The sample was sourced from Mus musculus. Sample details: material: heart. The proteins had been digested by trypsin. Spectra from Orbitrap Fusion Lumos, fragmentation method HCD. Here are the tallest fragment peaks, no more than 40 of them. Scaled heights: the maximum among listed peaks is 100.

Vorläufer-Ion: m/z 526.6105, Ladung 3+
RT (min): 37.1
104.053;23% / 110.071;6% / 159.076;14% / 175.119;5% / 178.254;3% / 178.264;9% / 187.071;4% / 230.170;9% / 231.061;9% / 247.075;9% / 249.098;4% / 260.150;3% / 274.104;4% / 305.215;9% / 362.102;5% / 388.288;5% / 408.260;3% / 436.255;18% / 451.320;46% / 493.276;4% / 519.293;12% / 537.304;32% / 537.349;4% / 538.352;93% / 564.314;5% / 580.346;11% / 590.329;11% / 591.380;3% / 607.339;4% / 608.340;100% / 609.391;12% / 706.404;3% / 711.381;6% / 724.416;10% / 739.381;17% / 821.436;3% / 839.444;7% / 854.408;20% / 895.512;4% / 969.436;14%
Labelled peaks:
451.320,y1
538.352,y2
609.391,y3
724.416,y4
839.444,y5
436.255,b1
537.304,b2
608.340,b3
739.381,b4
854.408,b5
969.436,b6
591.380,y3-H2O
706.404,y4-H2O
821.436,y5-H2O
519.293,b2-H2O
590.329,b3-H2O
408.260,a1
580.346,a3
711.381,a4
159.076,AS internal
187.071,N(+0.98)A internal
231.061,DN(+0.98) internal
247.075,MD internal
274.104,N(+0.98)AS internal
362.102,MDN(+0.98) internal
104.053,M immonium
305.215,whole tag
Possible identities: {"(+304.21)-MTAMDN(+0.98)ASK(+304.21)": "99%"}
Modifications: a TMTpro tag on the N-terminus, deamidation on N6 and a TMTpro tag on K9 | Theoretical neutral mass: 1576.8086 Da | Error: +0.7 ppm | Matched intensity: 88% | Cleavages seen: 8 of 8 | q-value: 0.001 | Protein: ATP synthase F(1) complex subunit gamma, mitochondrial (Atp5f1c, Q91VR2) | Taxon: Mus musculus | Observed mass: 1576.810 Da | Order taken from the database: none